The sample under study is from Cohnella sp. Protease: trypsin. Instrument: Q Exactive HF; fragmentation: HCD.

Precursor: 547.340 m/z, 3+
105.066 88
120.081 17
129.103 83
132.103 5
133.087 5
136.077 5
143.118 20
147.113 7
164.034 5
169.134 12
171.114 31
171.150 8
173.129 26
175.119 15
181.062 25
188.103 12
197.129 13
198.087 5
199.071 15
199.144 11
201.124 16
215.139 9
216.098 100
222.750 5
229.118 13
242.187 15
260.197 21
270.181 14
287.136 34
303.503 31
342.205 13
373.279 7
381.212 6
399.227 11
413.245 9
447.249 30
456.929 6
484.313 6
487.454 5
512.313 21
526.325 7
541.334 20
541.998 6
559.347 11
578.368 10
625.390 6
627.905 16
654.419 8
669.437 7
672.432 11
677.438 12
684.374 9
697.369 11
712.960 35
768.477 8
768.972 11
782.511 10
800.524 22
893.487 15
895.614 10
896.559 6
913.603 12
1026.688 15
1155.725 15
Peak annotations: y1 +I (132.103); y2 +K (260.197); y3 +L (373.279); y5 +GE (559.347); y6 +L (672.432); y7 +K (800.524); y8 +I (913.603); y9 +L (1026.688); y10 +E (1155.725); y10^2 (578.368); y11^2 +V (627.905); y12^2 +V (677.438); y13^2 +A (712.960); b2 +SQ (216.098); b3 +A (287.136); b10^2 (541.334); y2-H2O (242.187); y4-H2O (484.313); y6-H2O (654.419); y7-H2O (782.511); y8-H2O (895.614); y14-NH3^2 (768.477); b2-H2O (198.087); b2-NH3 (199.071); a2 (188.103); internal-AVV (270.181); internal-VEL (342.205); internal-AVVE (399.227)
Possible identities:
1. SQAVVELIKLGELKI - 99%
Explained intensity: 44% | Residues the ladder does not order: S1-Q2, G11-E12